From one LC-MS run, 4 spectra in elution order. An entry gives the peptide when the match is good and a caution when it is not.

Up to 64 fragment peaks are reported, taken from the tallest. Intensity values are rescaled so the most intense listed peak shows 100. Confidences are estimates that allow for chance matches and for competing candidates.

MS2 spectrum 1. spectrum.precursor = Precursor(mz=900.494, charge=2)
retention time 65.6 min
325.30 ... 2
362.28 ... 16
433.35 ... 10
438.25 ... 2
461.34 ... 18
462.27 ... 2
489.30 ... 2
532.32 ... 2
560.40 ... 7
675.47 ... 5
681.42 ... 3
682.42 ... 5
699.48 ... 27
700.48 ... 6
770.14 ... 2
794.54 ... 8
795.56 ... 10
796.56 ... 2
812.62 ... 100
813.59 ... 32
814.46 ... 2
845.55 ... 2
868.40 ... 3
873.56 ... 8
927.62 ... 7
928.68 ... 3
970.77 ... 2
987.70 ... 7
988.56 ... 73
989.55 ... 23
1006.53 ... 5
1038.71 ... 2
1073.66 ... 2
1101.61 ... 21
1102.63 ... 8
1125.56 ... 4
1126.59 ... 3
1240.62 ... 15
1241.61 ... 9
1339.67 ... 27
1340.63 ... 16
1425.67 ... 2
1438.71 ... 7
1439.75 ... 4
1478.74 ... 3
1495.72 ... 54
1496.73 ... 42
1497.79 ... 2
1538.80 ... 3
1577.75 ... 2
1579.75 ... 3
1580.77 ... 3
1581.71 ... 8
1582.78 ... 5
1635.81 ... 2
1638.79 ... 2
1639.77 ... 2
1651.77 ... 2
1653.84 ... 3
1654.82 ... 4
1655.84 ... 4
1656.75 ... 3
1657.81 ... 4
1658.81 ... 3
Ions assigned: y5 at 489.30, y6 at 560.40, y8 at 812.62, b5 at 988.56, b6 at 1125.56, b7 at 1240.62, b10 at 1425.67, y8-H2O at 794.54, y8-NH3 at 795.56, y8-NH3 iso1 at 796.56, y8 iso1 at 813.59, b5 iso1 at 989.55, b7 iso1 at 1241.61
First choice: [+304.2054]-ERERIHDAGGTVR
Confidence in the match: likely

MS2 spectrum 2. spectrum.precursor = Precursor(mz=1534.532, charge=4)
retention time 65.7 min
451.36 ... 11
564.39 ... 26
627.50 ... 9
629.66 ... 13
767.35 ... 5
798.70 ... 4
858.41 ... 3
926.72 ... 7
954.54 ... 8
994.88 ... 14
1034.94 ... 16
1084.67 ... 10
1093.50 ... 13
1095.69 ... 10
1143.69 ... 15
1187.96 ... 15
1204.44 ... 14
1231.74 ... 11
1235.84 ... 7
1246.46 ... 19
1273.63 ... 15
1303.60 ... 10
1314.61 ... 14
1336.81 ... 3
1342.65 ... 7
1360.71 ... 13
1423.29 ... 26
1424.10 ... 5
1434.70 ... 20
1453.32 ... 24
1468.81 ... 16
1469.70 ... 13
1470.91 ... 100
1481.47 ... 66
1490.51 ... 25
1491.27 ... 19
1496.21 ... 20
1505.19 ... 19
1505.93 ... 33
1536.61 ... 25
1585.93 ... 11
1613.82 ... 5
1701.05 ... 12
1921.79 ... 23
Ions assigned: none made
First choice: unassigned

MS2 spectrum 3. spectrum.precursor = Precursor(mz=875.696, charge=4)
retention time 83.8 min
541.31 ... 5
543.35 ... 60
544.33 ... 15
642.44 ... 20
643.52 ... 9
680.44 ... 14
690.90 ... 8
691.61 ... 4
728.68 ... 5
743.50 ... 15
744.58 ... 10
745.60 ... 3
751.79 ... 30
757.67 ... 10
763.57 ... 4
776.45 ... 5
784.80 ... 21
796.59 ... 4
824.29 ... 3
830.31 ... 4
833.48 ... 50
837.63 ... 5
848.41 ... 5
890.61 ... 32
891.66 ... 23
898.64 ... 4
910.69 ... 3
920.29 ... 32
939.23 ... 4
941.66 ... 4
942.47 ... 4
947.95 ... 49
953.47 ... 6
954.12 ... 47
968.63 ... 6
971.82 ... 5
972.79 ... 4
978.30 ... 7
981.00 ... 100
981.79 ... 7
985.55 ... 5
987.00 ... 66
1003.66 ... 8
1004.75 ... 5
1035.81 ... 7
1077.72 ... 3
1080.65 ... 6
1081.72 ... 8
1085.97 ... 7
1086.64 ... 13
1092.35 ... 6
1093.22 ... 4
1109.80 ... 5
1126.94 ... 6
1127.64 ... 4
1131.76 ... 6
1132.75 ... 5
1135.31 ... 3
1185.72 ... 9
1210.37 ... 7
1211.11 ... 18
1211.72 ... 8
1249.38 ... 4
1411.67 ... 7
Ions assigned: y5 at 543.35, y6 at 642.44, y7 at 743.50, y8 at 890.61, y9 at 1003.66, y10 at 1131.76, b5 at 898.64, b13^2 at 942.47, b17^3 at 757.67, b19^2 at 1249.38, b19^3 at 833.48, y5 iso1 at 544.33, y6 iso1 at 643.52, y8 iso1 at 891.66, y9 iso1 at 1004.75, y10 iso1 at 1132.75
First choice: [+304.2054]-DYVTDDHDREFSVADLSVQIFTVPSLAR
Confidence in the match: confident
Molecular formula: C148[13C]7H239N40[15N]O51
Explained intensity: 31%

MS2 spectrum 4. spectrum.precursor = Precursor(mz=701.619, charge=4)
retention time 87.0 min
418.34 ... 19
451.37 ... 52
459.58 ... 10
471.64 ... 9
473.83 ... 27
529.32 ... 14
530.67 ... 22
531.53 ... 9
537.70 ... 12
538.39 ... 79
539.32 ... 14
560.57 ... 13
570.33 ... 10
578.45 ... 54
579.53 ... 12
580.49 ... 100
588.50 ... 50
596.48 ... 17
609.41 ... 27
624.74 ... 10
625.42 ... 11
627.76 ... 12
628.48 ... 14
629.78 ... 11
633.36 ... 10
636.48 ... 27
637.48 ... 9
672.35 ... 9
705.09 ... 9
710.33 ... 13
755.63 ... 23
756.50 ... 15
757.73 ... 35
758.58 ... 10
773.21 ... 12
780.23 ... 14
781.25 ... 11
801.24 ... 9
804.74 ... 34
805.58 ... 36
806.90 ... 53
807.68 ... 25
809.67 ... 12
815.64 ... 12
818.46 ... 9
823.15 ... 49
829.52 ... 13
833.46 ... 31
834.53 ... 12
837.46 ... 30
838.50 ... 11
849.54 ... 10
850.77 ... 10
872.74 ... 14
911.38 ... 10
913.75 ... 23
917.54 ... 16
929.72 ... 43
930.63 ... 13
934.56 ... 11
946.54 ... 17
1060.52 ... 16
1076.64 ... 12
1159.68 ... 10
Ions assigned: none made
First choice: not identified

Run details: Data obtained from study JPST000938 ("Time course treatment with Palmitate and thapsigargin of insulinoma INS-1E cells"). Taxon: Rattus rattus. Experimental condition: material: INS-1E insulinoma cells; strain: INS-1E. The digestion used trypsin. The fragmentation method was CID, and the measurements were made on LTQ Orbitrap Velos. Low-resolution MS/MS; allow 0.5 m/z on fragment masses.